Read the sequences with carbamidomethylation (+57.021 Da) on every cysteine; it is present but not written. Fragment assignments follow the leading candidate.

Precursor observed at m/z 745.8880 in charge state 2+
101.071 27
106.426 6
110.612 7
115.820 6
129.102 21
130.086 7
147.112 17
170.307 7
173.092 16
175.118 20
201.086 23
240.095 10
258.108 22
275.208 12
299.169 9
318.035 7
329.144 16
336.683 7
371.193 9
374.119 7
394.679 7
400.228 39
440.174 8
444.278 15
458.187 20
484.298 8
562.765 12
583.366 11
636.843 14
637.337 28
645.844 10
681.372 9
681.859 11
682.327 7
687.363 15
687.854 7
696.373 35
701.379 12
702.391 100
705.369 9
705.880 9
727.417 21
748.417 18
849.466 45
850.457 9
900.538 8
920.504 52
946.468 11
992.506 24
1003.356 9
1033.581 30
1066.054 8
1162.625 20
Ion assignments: 101.071 is imm. Q, 129.102 is y(1)-H2O+, 130.086 is y(1)-NH3+, 147.112 is y(1)+, 173.092 is a(2)+, 201.086 is b(2)+, 275.208 is y(2)+, 329.144 is b(3)+, 371.193 is QEL internal, 440.174 is b(4)-H2O+, 458.187 is b(4)+, 636.843 is y(12)-H2O++, 637.337 is y(12)-NH3++, 645.844 is y(12)++, 748.417 is y(7)+, 849.466 is y(8)+, 920.504 is y(9)+, 1033.581 is y(10)+, 1162.625 is y(11)+
Top candidate: AEQELATSASEVKK
Match probability: 99%
Alternative assignments: none in contention
Monoisotopic mass: 1489.7624 Da
From protein: Uncharacterized protein (AXG93_3911s1130, A0A176W470)
Protein's organism: Marchantia polymorpha
Measured neutral mass: 1489.761 Da
Order taken from the database: A1-E2, S8-V12

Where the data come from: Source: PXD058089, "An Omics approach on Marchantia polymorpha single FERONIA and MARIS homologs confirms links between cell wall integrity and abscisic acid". The sample originates from Marchantia polymorpha. Sample conditions: run type: fraction series; material: thallus with rhizoids; pooled conditions: Tak-1, Tak-2, Mpfer-1, Mpmri-1; extract: strong cation exchange fractionation; fraction: SCX fraction 5. Peptides were generated by digestion with trypsin. MS/MS on Q Exactive Plus, fragmentation by HCD.